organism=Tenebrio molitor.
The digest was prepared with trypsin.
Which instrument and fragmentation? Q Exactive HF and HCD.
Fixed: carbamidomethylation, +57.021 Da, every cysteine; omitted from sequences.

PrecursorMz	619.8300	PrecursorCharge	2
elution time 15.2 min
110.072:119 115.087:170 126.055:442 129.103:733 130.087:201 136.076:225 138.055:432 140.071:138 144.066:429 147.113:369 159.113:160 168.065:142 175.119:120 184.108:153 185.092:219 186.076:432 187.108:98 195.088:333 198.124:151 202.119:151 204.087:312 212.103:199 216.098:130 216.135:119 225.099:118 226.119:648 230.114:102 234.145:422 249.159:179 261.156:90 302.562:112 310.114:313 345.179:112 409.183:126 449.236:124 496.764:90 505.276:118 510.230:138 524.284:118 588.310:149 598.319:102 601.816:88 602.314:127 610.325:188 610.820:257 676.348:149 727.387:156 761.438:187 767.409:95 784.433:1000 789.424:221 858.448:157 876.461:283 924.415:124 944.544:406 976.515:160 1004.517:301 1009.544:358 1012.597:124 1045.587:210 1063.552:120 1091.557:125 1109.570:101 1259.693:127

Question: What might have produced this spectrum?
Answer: QTPQPVNNVNK, probability 90% / YIRENLSQSK as its M+1 isotope, probability 5%
More than one peptide fits the precursor and some of the fragments.

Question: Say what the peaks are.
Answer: 147.113: y1, 261.156: y2, 588.310: y5, 784.433: y7, 1009.544: y9, 505.276: y9^2, 230.114: b2, 129.103: y1-H2O, 130.087: y1-NH3, 767.409: y7-NH3, 496.764: y9-NH3^2, 212.103: b2-H2O, 202.119: a2, 610.820: p-H2O^2, 524.284: PVNNV internal

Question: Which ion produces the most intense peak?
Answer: The m/z 784.433 peak is y7, meaning the last 7 residues (PVNNVNK), charge 1+.

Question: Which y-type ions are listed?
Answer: y1, y2, y5, y7 and y9.

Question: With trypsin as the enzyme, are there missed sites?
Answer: No, none.